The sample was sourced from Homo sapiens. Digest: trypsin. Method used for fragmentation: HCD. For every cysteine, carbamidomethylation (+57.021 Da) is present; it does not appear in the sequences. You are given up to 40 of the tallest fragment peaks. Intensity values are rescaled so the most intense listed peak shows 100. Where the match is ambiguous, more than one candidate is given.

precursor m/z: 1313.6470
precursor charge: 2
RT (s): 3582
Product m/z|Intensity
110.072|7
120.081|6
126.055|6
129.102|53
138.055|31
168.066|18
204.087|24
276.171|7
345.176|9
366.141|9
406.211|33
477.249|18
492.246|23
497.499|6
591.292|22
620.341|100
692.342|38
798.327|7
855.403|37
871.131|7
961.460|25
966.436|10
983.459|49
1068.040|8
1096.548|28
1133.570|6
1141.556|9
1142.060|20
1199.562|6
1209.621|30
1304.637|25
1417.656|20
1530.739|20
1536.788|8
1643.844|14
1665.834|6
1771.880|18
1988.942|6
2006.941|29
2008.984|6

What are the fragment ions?
120.081 -> imm(F) | 129.102 -> y1-H2O | 276.171 -> internal FK | 345.176 -> b3 | 406.211 -> y3 | 477.249 -> y4 | 492.246 -> b4 | 591.292 -> y5 | 620.341 -> b5 | 692.342 -> y6 | 855.403 -> y7 | 961.460 -> b8 | 966.436 -> y8-NH3 | 983.459 -> y8 | 1068.040 -> y18++ | 1096.548 -> y9 | 1141.556 -> y19++ | 1142.060 -> y19++ isotope | 1209.621 -> y10 | 1304.637 -> precursor-H2O++ | 1417.656 -> b12 | 1530.739 -> b13 | 1536.788 -> y13 | 1643.844 -> b14 | 1665.834 -> y14 | 1771.880 -> b15 | 1988.942 -> y17-H2O | 2006.941 -> y17

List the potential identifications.
KTDFKPEDENNVLIQYTNACVK, 0.99